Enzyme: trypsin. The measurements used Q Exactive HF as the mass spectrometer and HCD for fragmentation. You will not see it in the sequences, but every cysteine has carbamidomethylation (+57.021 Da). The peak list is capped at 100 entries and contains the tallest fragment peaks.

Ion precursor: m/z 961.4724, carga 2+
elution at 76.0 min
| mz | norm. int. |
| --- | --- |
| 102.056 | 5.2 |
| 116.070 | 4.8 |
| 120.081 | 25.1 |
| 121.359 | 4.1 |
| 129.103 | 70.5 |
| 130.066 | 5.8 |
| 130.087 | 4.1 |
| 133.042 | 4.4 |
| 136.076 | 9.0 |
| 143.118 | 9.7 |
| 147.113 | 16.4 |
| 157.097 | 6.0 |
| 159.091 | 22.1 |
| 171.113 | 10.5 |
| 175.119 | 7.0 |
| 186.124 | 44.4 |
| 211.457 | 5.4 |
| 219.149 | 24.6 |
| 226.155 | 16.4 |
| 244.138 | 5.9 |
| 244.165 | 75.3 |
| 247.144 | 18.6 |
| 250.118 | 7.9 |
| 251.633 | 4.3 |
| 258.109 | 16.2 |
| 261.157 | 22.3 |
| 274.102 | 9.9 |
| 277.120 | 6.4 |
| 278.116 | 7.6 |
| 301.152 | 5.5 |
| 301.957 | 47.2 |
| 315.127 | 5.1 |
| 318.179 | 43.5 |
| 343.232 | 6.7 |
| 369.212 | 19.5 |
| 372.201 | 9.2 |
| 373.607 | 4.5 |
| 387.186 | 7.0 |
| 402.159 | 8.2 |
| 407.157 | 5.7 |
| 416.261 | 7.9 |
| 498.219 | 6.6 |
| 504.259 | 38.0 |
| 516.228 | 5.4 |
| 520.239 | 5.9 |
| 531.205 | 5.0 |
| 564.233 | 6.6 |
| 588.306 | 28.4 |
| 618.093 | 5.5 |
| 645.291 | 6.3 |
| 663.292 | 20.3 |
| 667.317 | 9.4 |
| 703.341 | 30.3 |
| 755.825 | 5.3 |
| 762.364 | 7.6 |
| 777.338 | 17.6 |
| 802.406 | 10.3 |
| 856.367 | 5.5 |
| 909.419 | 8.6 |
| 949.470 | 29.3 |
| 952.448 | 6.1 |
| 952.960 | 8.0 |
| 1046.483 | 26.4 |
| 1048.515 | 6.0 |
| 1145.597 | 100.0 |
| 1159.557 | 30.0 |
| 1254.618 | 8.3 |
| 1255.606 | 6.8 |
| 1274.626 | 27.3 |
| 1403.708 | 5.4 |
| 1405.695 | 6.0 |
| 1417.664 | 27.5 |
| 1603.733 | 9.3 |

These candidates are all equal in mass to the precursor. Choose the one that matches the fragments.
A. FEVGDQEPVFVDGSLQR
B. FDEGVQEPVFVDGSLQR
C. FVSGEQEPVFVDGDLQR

Answer: C, FVSGEQEPVFVDGDLQR. Count of matched b and y ions: 3 for A, 2 for B and 11 for C.

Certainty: confident
Fragment assignments: E immonium 102.056 | F immonium 120.081 | y1 175.119 | a2 219.149 | b2 247.144 | internal SGE 274.102 | internal GEQ 315.127 | internal SGEQ 402.159 | y3 416.261 | b5 520.239 | y5 588.306 | y6 703.341 | b7 777.338 | y7 802.406 | y8 949.470 | precursor-H2O++ 952.448 | precursor-NH3++ 952.960 | y10 1145.597 | y11 1274.626